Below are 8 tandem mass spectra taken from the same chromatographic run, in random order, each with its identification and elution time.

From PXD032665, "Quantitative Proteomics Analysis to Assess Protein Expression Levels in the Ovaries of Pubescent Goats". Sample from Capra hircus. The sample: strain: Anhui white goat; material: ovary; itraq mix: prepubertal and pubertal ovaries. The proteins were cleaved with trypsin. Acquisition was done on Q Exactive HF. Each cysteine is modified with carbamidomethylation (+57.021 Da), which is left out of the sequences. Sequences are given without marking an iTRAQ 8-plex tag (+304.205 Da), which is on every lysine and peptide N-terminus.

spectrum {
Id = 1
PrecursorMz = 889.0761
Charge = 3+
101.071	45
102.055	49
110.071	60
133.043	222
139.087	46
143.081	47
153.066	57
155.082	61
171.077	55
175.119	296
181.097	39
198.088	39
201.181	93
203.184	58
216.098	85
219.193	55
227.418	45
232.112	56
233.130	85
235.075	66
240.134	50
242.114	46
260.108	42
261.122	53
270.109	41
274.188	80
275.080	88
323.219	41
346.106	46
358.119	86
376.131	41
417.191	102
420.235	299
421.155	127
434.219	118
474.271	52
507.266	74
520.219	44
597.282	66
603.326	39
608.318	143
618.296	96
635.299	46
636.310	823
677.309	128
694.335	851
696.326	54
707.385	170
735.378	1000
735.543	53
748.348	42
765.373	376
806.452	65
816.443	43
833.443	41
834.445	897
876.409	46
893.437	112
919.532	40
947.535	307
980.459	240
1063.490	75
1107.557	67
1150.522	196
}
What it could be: {"DSEVVLCGGTESM[Oxidation]SQAPYCVR": "99%"}
Labelled peaks:
  175.119 y1
  274.188 y2
  434.219 y3
  597.282 y4
  694.335 y5
  765.373 y6
  893.437 y7
  980.459 y8
  420.235 b1
  507.266 b2
  636.310 b3
  735.378 b4
  834.445 b5
  947.535 b6
  1107.557 b7
  417.191 y3-NH3
  677.309 y5-NH3
  748.348 y6-NH3
  876.409 y7-NH3
  618.296 b3-H2O
  816.443 b5-H2O
  608.318 a3
  707.385 a4
  806.452 a5
  198.088 int SQ-H2O
  216.098 int SQ
  232.112 int CV-CO
  233.130 int PY-CO
  235.075 int SM[Oxidation]
  260.108 int CV
  261.122 int PY
  275.080 int CGG
  376.131 int CGGT
  421.155 int PYC
  520.219 int PYCV
  101.071 Imm-Q
  102.055 Imm-E
  133.043 Imm-C(cam)
Elution time: 38.1 minutes

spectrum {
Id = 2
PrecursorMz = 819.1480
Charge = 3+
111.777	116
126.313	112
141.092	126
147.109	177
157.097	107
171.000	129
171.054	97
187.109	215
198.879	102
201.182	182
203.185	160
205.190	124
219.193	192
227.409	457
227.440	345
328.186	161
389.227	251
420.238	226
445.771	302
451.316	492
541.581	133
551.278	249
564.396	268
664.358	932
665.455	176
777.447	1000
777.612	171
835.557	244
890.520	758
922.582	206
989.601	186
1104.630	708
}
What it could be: {"DMLILVDVSGSVSGLTLK": "99%"}
Labelled peaks:
  451.316 y1
  564.396 y2
  665.455 y3
  835.557 y5
  922.582 y6
  420.238 b1
  551.278 b2
  664.358 b3
  777.447 b4
  890.520 b5
  989.601 b6
  1104.630 b7
  187.109 int VS
  328.186 int LVD
Elution time: 58.9 minutes

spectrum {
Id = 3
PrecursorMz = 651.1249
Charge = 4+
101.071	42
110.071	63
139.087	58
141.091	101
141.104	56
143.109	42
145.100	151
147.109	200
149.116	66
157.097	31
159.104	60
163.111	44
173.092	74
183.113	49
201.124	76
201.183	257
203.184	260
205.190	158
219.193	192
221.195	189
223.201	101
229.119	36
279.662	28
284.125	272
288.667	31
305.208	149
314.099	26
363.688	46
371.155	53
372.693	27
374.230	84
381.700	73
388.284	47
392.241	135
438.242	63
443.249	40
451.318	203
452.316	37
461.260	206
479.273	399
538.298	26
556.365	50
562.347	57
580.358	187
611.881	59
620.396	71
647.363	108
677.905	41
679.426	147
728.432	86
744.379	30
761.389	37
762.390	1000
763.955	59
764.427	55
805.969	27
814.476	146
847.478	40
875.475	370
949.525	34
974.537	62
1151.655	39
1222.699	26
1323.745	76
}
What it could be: {"SSPADLVTATDQKVEK": "99%"}
Labelled peaks:
  451.318 y1
  580.358 y2
  679.426 y3
  556.365 y4^2
  620.396 y5^2
  677.905 y6^2
  728.432 y7^2
  763.955 y8^2
  814.476 y9^2
  392.241 b1
  479.273 b2
  647.363 b4
  762.390 b5
  875.475 b6
  974.537 b7
  562.347 y2-H2O
  611.881 y5-NH3^2
  805.969 y9-NH3^2
  461.260 b2-H2O
  744.379 b5-H2O
  847.478 a6
  173.092 int TA
  183.113 int VT-H2O
  201.124 int VT
  229.119 int DL
  284.125 int PAD
  371.155 int SPAD
  101.071 Imm-Q
  305.208 cleaved tag
Elution time: 37.2 minutes

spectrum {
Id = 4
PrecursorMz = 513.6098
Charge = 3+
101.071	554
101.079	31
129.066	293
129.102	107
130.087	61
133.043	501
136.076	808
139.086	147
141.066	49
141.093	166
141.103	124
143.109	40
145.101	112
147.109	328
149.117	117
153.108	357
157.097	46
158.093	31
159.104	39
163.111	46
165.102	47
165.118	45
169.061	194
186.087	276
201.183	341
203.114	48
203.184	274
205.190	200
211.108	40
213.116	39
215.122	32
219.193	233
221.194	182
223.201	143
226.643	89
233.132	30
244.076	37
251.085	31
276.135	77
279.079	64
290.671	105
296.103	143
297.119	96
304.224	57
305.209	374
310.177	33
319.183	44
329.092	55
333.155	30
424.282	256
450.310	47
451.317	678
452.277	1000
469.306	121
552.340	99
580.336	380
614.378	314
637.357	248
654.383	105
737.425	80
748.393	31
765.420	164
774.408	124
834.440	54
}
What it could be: {"FQGQCYK": "99%"}
Labelled peaks:
  451.317 y1
  614.378 y2
  774.408 y3
  452.277 b1
  580.336 b2
  637.357 b3
  765.420 b4
  748.393 b4-NH3
  424.282 a1
  552.340 a2
  737.425 a4
  101.071 Imm-Q
  133.043 Imm-C(cam)
  136.076 Imm-Y
  305.209 cleaved tag
Elution time: 29.3 minutes

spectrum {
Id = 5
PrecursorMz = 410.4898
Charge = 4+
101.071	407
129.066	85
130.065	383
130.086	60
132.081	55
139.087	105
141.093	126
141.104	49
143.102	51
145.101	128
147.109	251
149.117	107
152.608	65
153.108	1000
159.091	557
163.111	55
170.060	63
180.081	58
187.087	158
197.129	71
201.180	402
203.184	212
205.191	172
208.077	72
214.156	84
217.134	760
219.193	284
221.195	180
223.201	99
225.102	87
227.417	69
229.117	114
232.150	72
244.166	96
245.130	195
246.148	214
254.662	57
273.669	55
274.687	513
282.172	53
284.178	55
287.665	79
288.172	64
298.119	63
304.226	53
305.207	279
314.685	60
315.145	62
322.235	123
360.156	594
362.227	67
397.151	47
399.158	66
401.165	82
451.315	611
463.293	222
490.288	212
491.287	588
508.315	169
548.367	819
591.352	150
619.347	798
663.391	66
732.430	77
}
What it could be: {"WQIPFDPK": "99%"}
Labelled peaks:
  451.315 y1
  548.367 y2
  274.687 y2^2
  663.391 y3
  491.287 b1
  619.347 b2
  732.430 b3
  463.293 a1
  591.352 a2
  360.156 int PFD
  101.071 Imm-Q
  159.091 Imm-W
Elution time: 49.3 minutes

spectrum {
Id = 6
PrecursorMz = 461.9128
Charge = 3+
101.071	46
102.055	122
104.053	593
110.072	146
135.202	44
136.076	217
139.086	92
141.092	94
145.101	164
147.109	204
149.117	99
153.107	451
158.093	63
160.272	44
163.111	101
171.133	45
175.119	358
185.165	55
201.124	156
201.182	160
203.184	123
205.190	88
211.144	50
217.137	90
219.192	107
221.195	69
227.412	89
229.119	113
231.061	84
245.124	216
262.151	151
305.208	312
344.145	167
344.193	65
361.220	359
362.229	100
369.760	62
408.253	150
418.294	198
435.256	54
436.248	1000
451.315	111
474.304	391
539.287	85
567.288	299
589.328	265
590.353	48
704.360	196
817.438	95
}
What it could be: {"MMLDDIVSR": "99%"}
Labelled peaks:
  175.119 y1
  262.151 y2
  361.220 y3
  474.304 y4
  589.328 y5
  704.360 y6
  817.438 y7
  436.248 b1
  567.288 b2
  158.093 y1-NH3
  245.124 y2-NH3
  344.193 y3-NH3
  408.253 a1
  201.124 int LD-CO
  229.119 int LD
  231.061 int DD
  344.145 int LDD
  104.053 Imm-M
Elution time: 47.1 minutes

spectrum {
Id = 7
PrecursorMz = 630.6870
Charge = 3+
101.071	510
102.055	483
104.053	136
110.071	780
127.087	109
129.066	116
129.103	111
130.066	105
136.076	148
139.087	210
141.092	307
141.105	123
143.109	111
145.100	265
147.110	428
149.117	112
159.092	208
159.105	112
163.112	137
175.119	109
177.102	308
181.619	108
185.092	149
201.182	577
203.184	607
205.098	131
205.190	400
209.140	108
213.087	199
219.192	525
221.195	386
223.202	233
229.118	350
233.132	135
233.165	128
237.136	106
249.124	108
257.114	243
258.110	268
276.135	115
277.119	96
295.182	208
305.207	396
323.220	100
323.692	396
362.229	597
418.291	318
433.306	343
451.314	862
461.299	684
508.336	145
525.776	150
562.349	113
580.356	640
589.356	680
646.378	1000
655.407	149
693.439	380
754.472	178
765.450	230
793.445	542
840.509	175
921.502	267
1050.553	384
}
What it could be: {"GVQGFQEFLEK": "99%"}
Labelled peaks:
  451.314 y1
  580.356 y2
  693.439 y3
  840.509 y4
  362.229 b1
  461.299 b2
  589.356 b3
  646.378 b4
  793.445 b5
  921.502 b6
  1050.553 b7
  562.349 y2-H2O
  433.306 a2
  765.450 a5
  101.071 Imm-Q
  102.055 Imm-E
Elution time: 50.1 minutes

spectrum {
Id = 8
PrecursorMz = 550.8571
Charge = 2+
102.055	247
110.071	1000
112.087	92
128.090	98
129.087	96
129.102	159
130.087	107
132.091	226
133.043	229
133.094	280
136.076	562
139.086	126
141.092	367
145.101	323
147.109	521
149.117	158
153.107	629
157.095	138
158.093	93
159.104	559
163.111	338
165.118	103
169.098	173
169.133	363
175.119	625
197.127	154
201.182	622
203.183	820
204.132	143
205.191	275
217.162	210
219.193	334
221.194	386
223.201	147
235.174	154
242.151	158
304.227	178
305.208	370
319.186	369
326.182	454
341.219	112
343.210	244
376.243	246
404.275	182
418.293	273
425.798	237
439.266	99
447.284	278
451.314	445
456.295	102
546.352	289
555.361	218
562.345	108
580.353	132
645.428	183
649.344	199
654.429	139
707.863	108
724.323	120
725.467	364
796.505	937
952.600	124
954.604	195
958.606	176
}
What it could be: {"AAVVLPAR": "99%"}
Labelled peaks:
  175.119 y1
  343.210 y3
  456.295 y4
  555.361 y5
  654.429 y6
  725.467 y7
  376.243 b1
  447.284 b2
  546.352 b3
  645.428 b4
  158.093 y1-NH3
  326.182 y3-NH3
  439.266 y4-NH3
  112.087 Imm-R-NH3
Elution time: 35.2 minutes